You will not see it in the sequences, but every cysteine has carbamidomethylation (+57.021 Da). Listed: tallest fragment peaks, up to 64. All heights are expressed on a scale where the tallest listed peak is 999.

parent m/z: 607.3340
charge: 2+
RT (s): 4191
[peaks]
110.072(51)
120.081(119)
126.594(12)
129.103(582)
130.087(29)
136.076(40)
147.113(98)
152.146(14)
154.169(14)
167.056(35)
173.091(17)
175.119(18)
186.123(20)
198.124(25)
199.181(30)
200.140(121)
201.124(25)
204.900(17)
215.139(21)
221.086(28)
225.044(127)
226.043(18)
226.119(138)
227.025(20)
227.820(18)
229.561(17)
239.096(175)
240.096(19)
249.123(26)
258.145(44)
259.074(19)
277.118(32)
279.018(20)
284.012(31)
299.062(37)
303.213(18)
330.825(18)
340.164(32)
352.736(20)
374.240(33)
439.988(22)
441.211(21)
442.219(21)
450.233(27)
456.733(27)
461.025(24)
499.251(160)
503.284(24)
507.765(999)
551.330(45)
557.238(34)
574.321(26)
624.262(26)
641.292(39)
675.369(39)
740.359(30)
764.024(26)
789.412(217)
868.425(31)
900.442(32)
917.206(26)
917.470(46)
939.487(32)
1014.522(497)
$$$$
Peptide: AKPQNTAEVQK
Posterior probability: 99%
Formula: C51H88N16O18; Monoisotopic mass: 1212.6463 Da; Share of listed intensity explained: 71%; Cleavages seen: 9 of 10; From protein: Poliovirus receptor (PVR, P15151); Protein positions: 143-153; Protein's organism: Homo sapiens; Order taken from the database: A1-K2
Peaks accounted for:
| m/z | ion |
|---|---|
| 129.103 | y1-H2O |
| 130.087 | y1-NH3 |
| 147.113 | y1 |
| 173.091 | int(TA) |
| 198.124 | int(PQ-CO) |
| 200.140 | b2 |
| 226.119 | int(PQ) |
| 258.145 | y2-NH3 |
| 340.164 | int(PQN) |
| 374.240 | y3 |
| 441.211 | int(PQNT) |
| 450.233 | y8-H2O++ |
| 499.251 | y9-NH3++ |
| 503.284 | y4 |
| 507.765 | y9++ |
| 574.321 | y5 |
| 641.292 | int(PQNTAE) |
| 675.369 | y6 |
| 789.412 | y7 |
| 900.442 | y8-NH3 |
| 917.470 | y8 |
| 939.487 | b9 |
| 1014.522 | y9 |

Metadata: The sample originates from Homo sapiens. Tandem mass spectra were obtained by HCD.